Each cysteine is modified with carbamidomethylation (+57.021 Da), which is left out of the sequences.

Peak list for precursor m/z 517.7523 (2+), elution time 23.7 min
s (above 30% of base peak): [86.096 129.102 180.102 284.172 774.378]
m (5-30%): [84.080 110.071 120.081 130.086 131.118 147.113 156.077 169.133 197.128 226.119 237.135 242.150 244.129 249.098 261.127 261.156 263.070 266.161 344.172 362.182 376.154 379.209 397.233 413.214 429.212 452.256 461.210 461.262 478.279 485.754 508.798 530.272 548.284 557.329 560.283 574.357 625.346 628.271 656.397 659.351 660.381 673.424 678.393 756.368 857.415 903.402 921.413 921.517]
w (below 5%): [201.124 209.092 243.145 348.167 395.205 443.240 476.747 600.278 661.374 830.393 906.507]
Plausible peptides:
  IM[Oxidation]DVFEHK - confident, 99%
Modifications: oxidation on M2
Elemental formula: C46H71N11O14S
Explained intensity: 60%
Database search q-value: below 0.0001
Ions assigned: 147.113 -> y1; 284.172 -> y2; 413.214 -> y3; 560.283 -> y4; 659.351 -> y5; 774.378 -> y6; 921.413 -> y7; 461.210 -> y7²⁺; 261.127 -> b2; 376.154 -> b3; 129.102 -> y1-H2O; 130.086 -> y1-NH3; 266.161 -> y2-H2O; 395.205 -> y3-H2O; 756.368 -> y6-H2O; 857.415 -> y7-CH4SO; 903.402 -> y7-H2O; 429.212 -> y7-CH4SO²⁺; 197.128 -> b2-CH4SO; 485.754 -> p-CH4SO²⁺; 263.070 -> int. M[Oxidation]D; 84.080 -> immonium K-NH3; 86.096 -> immonium L/I; 110.071 -> immonium H; 120.081 -> immonium F

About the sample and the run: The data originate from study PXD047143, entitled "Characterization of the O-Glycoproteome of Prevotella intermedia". Derived from Prevotella intermedia ATCC 25611 = DSM 20706. Sample conditions: strain: ATCC 25611. Protease: trypsin. Measured on Orbitrap Fusion Lumos.